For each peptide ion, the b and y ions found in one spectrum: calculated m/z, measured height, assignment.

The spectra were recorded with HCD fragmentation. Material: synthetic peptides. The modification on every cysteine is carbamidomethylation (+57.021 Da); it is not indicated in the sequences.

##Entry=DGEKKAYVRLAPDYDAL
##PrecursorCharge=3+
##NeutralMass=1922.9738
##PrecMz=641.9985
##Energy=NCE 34
m/e          int          Ion
--------------------------------------
132.102      83.98        y_1
173.056      7.00         b_2
203.139      34.01        y_2
302.098      9.00         b_3
315.166      3.00         b_6(2+)
430.193      3.00         b_4
524.283      5.00         b_9(2+)
558.288      11.00        b_5
580.825      5.00         b_10(2+)
616.343      43.99        b_11(2+)
629.325      12.00        b_6
664.870      16.00        b_12(2+)
722.383      100.00       b_13(2+)
803.915      26.00        b_14(2+)
861.428      54.00        b_15(2+)
891.457      3.00         b_8
896.947      9.00         b_16(2+)
1047.558     2.00         b_9
1231.679     8.00         b_11

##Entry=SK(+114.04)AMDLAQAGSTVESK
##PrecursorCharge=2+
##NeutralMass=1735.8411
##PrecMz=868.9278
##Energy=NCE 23
m/e          int          Ion
--------------------------------------
147.113      6.00         y_1
234.145      31.01        y_2
330.177      58.01        b_2
363.187      41.99        y_3
401.214      48.00        b_3
462.256      11.00        y_4
532.255      39.99        b_4
563.304      12.00        y_5
647.282      43.99        b_5
650.336      16.00        y_6
707.357      68.02        y_7
760.366      56.98        b_6
778.394      58.98        y_8
825.412      11.00        y_15(2+)
831.403      74.02        b_7
906.453      64.01        y_9
959.461      52.00        b_8
977.490      100.00       y_10
1030.499     48.00        b_9
1090.574     49.00        y_11
1174.552     11.00        b_11
1205.601     72.02        y_12
1336.641     58.01        y_13
1374.668     20.00        b_13
1407.678     95.02        y_14
1503.711     14.00        b_14

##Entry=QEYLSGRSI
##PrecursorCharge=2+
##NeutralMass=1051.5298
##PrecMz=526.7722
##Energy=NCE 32
m/e          int          Ion
--------------------------------------
132.102      2.00         y_1
219.134      2.00         y_2
258.108      14.00        b_2
316.690      2.00         y_6(2+)
375.235      1.00         y_3
421.172      7.00         b_3
432.257      22.00        y_4
461.225      18.01        b_8(2+)
519.289      100.00       y_5
632.373      41.99        y_6
795.436      66.02        y_7
924.479      9.00         y_8

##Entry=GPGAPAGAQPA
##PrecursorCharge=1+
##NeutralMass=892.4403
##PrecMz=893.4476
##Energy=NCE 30
m/e          int          Ion
--------------------------------------
187.108      12.00        y_2
283.140      23.00        b_4
315.166      7.00         y_3
380.193      18.99        b_5
451.230      30.00        b_6
508.251      26.00        b_7
579.289      35.01        b_8
611.315      85.01        y_7
682.352      4.00         y_8
707.347      100.00       b_9

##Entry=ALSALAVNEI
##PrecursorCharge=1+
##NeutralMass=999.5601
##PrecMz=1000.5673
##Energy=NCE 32
m/e          int          Ion
--------------------------------------
185.128      24.24        b_2
261.145      5.05         y_2
272.160      48.49        b_3
343.198      100.00       b_4
375.187      14.14        y_3
456.282      53.52        b_5
474.256      4.04         y_4
527.319      71.73        b_6
545.293      4.04         y_5
626.387      16.16        b_7
658.377      2.02         y_6
740.430      4.04         b_8
869.473      12.12        b_9

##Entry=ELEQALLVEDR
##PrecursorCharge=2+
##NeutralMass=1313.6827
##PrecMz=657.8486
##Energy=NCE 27
m/e          int          Ion
--------------------------------------
175.119      10.00        y_1
243.134      25.00        b_2
290.146      17.00        y_2
372.177      9.00         b_3
419.188      52.00        y_3
472.264      4.00         y_8(2+)
500.235      6.00         b_4
518.257      75.98        y_4
536.785      4.00         y_9(2+)
571.272      17.00        b_5
593.327      2.00         y_10(2+)
631.341      100.00       y_5
684.356      10.00        b_6
744.425      81.98        y_6
797.440      7.00         b_7
815.462      73.00        y_7
896.509      2.00         b_8
943.521      40.99        y_8
1072.563     35.01        y_9

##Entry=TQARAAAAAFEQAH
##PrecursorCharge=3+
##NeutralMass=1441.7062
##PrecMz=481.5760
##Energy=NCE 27
m/e          int          Ion
--------------------------------------
156.077      36.01        y_1
227.114      24.00        y_2
230.114      16.00        b_2
264.648      2.00         b_5(2+)
300.167      17.00        b_6(2+)
316.145      46.00        y_5(2+)
335.685      37.99        b_7(2+)
351.664      16.00        y_6(2+)
355.172      18.01        y_3
371.204      38.99        b_8(2+)
387.182      4.00         y_7(2+)
406.722      18.01        b_9(2+)
457.252      2.00         b_4
480.257      3.00         b_10(2+)
484.215      66.99        y_4
528.289      5.00         b_5
571.789      3.00         y_11(2+)
599.326      23.00        b_6
607.307      73.00        y_12(2+)
631.283      100.00       y_5
670.363      66.02        b_7
702.321      56.98        y_6
741.400      75.00        b_8
773.358      17.00        y_7
812.437      62.01        b_9
844.395      6.00         y_8
959.506      4.00         b_10

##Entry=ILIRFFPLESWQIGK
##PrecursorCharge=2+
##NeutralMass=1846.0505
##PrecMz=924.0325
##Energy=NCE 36
m/e          int          Ion
--------------------------------------
147.113      33.01        y_1
204.134      100.00       y_2
227.175      18.01        b_2
317.218      52.00        y_3
444.279      15.00        b_7(2+)
445.277      10.00        y_4
496.361      18.99        b_4
565.342      7.00         b_9(2+)
608.858      2.00         b_10(2+)
631.356      7.00         y_5
643.429      11.00        b_5
718.388      7.00         y_6
790.497      64.01        b_6
887.550      3.00         b_7
1000.634     31.01        b_8
1129.677     66.99        b_9
1216.709     83.01        b_10
1402.788     30.00        b_11
1530.847     22.00        b_12

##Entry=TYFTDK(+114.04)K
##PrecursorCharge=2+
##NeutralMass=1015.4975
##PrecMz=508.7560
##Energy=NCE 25
m/e          int          Ion
--------------------------------------
147.113      3.00         y_1
265.118      47.00        b_2
376.701      7.00         y_5(2+)
389.251      6.00         y_2
412.187      5.00         b_3
458.232      6.00         y_6(2+)
504.278      7.00         y_3
605.325      28.00        y_4
752.394      100.00       y_5
915.457      2.00         y_6

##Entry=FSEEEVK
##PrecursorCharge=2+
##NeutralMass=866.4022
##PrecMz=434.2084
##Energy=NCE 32
m/e          int          Ion
--------------------------------------
147.113      32.01        y_1
235.108      13.00        b_2
246.181      40.99        y_2
364.150      2.00         b_3
375.224      10.00        y_3
493.193      1.00         b_4
504.266      18.99        y_4
633.309      35.01        y_5
720.341      100.00       y_6

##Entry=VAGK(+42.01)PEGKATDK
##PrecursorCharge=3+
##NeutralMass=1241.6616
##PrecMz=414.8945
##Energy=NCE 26
m/e          int          Ion
--------------------------------------
147.113      4.00         y_1
171.113      22.00        b_2
228.134      30.00        b_3
262.140      2.00         y_2
310.174      3.00         y_6(2+)
363.187      2.00         y_3
398.240      2.00         b_4
423.222      47.00        y_8(2+)
434.225      4.00         y_4
508.275      13.00        y_9(2+)
536.785      52.98        y_10(2+)
572.304      100.00       y_11(2+)
619.341      7.00         y_6
748.384      3.00         y_7
845.436      85.99        y_8

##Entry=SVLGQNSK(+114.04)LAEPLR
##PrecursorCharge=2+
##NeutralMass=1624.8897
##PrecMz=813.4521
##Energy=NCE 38
m/e          int          Ion
--------------------------------------
175.119      45.00        y_1
187.108      50.00        b_2
288.203      3.00         y_2
300.192      5.00         b_3
357.213      4.00         b_4
385.256      100.00       y_3
514.298      33.01        y_4
585.336      56.01        y_5
698.420      66.99        y_6
940.557      26.00        y_7
1027.589     46.00        y_8
1141.632     58.01        y_9
1269.691     11.00        y_10
1326.712     50.98        y_11
1439.797     14.00        y_12

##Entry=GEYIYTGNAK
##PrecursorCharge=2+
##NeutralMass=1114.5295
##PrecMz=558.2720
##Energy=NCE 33
m/e          int          Ion
--------------------------------------
147.113      3.00         y_1
187.071      26.00        b_2
218.150      4.00         y_2
332.193      5.00         y_3
350.135      36.01        b_3
389.214      18.01        y_4
463.219      3.00         b_4
490.262      33.01        y_5
653.325      100.00       y_6
766.409      34.01        y_7
929.473      18.01        y_8

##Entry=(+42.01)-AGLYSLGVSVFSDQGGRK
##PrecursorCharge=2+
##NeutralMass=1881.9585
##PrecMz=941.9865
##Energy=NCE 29
m/e          int          Ion
--------------------------------------
147.113      2.00         y_1
171.076      2.00         b_2
284.160      100.00       b_3
303.214      1.00         y_2
360.235      2.00         y_3
417.257      7.00         y_4
447.224      54.98        b_4
534.256      30.00        b_5
540.775      2.00         y_10(2+)
545.315      30.00        y_5
590.309      3.00         y_11(2+)
618.820      12.00        y_12(2+)
647.340      8.00         b_6
660.342      6.00         y_6
675.362      10.00        y_13(2+)
704.361      34.01        b_7
718.878      16.00        y_14(2+)
747.374      14.00        y_7
800.410      17.00        y_15(2+)
803.430      11.00        b_8
856.952      3.00         y_16(2+)
885.463      9.00         y_17(2+)
890.462      2.00         b_9
894.443      27.00        y_8
993.511      11.00        y_9
1080.543     46.00        y_10
1179.612     11.00        y_11
1236.633     46.00        y_12
1349.717     10.00        y_13
1436.749     14.00        y_14
1599.812     5.00         y_15